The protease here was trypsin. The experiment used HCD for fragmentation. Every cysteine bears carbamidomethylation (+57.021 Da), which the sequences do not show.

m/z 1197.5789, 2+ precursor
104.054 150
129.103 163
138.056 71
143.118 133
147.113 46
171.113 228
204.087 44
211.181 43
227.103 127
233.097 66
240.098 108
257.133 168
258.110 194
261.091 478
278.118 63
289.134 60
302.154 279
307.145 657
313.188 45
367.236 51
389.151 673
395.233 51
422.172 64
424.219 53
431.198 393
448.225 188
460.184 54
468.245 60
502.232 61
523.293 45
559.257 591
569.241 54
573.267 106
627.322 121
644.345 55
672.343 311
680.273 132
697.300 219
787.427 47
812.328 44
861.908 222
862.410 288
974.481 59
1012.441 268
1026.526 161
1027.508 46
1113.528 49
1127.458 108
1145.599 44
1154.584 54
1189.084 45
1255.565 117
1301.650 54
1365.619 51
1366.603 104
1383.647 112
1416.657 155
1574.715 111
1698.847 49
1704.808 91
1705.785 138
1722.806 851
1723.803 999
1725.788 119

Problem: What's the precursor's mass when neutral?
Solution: Mass (neutral) 2393.143 Da, computed as (m/z − 1.00728) × 2.

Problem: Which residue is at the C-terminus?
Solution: Lysine [K].

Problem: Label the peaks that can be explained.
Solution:
- y(1) +K, 147.113
- y(2) +C, 307.145
- y(3) +D, 422.172
- y(4) +F, 569.241
- y(5) +Q, 697.300
- y(6) +D, 812.328
- y(8) +SL, 1012.441
- y(10) +KD, 1255.565
- y(14), 1722.806
- y(14)++, 861.908
- b(2) +AV, 171.113
- b(3) +M, 302.154
- b(4) +E, 431.198
- b(5) +Q, 559.257
- b(6) +I, 672.343
- y(1)-H2O, 129.103
- y(2)-H2O, 289.134
- y(5)-NH3, 680.273
- y(11)-H2O, 1365.619
- y(11)-NH3, 1366.603
- y(14)-H2O, 1704.808
- y(14)-NH3, 1705.785
- a(2), 143.118
- a(6), 644.345
- internal PE, 227.103
- internal ME-CO, 233.097
- internal EQ-H2O, 240.098
- internal EQ, 258.110
- internal ME, 261.091
- internal MEQ, 389.151
- internal EQIP, 468.245
- internal MEQI, 502.232
- imm M, 104.054
- y(14)++ iso1, 862.410
- y(14) iso1, 1723.803

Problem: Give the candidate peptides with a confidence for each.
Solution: AVMEQIPEIQKDSLDQFDCK
ID confidence: firm, 99%